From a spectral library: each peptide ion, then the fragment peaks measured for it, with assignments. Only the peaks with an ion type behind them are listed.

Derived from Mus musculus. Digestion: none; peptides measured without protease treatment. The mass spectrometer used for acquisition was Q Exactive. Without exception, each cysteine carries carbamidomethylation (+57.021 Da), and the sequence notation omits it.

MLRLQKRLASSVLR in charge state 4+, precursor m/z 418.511
104.053: 86 imm(M)
157.134: 66 LA-28 internal
175.119: 66 y1
185.128: 15 LA internal
201.123: 12 b3(2+)
217.138: 25 a2
271.175: 14 y2-17
288.203: 152 y2
384.211: 17 b3-17
387.271: 44 y3
474.305: 42 y4
590.365: 21 b10-18(2+)
599.367: 14 b10(2+)
627.392: 13 y11-17(2+)
1256.766: 49 a11
1266.741: 124 b11-18
1284.760: 82 b11
1426.900: 180 y12
1521.963: 108 y13-18
1539.980: 999 y13
1671.025: 101 precursor
Certainty: 99%